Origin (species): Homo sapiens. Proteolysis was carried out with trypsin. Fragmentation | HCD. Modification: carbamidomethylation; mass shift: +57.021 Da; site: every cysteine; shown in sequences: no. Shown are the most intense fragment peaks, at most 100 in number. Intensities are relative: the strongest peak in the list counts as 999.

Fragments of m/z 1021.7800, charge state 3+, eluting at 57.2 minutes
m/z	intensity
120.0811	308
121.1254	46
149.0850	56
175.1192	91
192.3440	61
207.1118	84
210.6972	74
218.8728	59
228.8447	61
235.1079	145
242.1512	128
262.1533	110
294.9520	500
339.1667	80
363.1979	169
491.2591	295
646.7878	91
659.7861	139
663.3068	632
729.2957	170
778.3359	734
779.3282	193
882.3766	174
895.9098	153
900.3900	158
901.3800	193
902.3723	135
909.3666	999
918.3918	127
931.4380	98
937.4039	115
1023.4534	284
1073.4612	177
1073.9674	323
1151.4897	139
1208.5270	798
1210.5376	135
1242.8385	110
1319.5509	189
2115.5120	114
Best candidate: SFFSNYTAPSATMSSFQGELMDGDQTSR at M+1 (85%); else SFFSNYTAPSATMSSFQ[+0.9840]GELMDGDQTSR (5%)
The 1 Da shift has two readings: isotope or deamidation.
Protein: E3 ubiquitin-protein ligase RNF34 (RNF34, Q969K3) | Position in protein: 178-205 | Precursor neutral mass: 3062.318 Da (M+1 peak)
Peak annotations (first sequence):
ion	m/z
y8	909.3666
y11	1208.5270
y7	778.3359
y6	663.3068
Imm-F	120.0811
y4	491.2591
b8-NH3	901.3800
y12-NH3	1319.5509
b6-NH3	729.2957
y3	363.1979
b8-H2O	900.3900
b2	235.1079
y10	1151.4897
y12-H2O++	659.7861
b8	918.3918
y2	262.1533
y1	175.1192
a2	207.1118